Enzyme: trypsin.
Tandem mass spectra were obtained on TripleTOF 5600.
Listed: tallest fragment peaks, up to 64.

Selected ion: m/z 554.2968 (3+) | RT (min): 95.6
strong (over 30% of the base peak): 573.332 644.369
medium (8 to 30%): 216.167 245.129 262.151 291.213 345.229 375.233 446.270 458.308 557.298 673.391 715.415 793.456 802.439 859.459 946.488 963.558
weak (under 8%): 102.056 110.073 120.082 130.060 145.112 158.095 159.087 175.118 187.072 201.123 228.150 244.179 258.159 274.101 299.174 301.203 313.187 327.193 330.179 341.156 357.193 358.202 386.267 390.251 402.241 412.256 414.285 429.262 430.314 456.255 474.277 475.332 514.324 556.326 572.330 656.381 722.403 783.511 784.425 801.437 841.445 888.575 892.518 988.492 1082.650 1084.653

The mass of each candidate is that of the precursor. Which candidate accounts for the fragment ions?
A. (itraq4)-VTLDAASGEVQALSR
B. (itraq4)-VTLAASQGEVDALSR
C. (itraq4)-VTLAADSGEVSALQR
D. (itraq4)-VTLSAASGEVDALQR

Answer: A

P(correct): 0.99
Fragment matches: {"Imm-E": 102.056, "y1-NH3": 158.095, "y1": 175.118, "internal DA": 187.072, "internal LS": 201.123, "b1": 244.179, "y2-NH3": 245.129, "y2": 262.151, "internal SGE": 274.101, "internal QAL": 313.187, "b2": 345.229, "y3-NH3": 358.202, "y3": 375.233, "internal VQAL": 412.256, "a3": 430.314, "y4": 446.270, "b3": 458.308, "y5-H2O": 556.326, "y5-NH3": 557.298, "b4": 573.332, "b5": 644.369, "y6-NH3": 656.381, "y6": 673.391, "b6": 715.415, "b7-H2O": 784.425, "b7": 802.439, "b8-H2O": 841.445, "b8": 859.459, "y9": 946.488, "b9": 988.492}